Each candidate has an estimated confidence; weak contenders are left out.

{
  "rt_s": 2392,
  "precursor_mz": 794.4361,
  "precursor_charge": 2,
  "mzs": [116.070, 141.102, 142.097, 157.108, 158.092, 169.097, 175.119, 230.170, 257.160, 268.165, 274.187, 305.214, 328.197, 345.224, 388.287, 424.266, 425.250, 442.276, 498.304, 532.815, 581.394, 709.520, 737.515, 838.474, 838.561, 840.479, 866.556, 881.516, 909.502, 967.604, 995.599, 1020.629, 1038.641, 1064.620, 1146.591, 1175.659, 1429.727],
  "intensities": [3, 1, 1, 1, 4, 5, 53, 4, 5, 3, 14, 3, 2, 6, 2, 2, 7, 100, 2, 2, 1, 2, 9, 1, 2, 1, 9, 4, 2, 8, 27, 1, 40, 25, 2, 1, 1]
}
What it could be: {"(tmtpro)-K(tmtpro)EEC(triox)PAVR": "fairly confident"}
Modifications: a TMTpro tag on the N-terminus, a TMTpro tag on K1 and trioxidation on C4; Elemental formula: C54[13C]14H116N14[15N]4O22S; Precursor mass error: -0.4 ppm; Matched intensity: 74%; Residues whose order the peaks leave open: none
Marked peaks: int PA-CO 141.102, y1-H2O 157.108, y1-NH3 158.092, int PA 169.097, y1 175.119, y2-NH3 257.160, int PAV 268.165, y2 274.187, tag ion 305.214, y3-NH3 328.197, y3 345.224, y4-H2O 424.266, y4-NH3 425.250, y4 442.276, a1 709.520, b1 737.515, a2 838.561, b2 866.556, a3 967.604, b3 995.599, b4 1146.591

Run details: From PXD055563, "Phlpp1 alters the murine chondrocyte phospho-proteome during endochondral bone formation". The origin of the sample is Mus musculus. The sample: material: chondrocytes; extract: total protein (unenriched); fraction: 10. Proteolytic enzyme: trypsin. MS instrument: Orbitrap Fusion Lumos.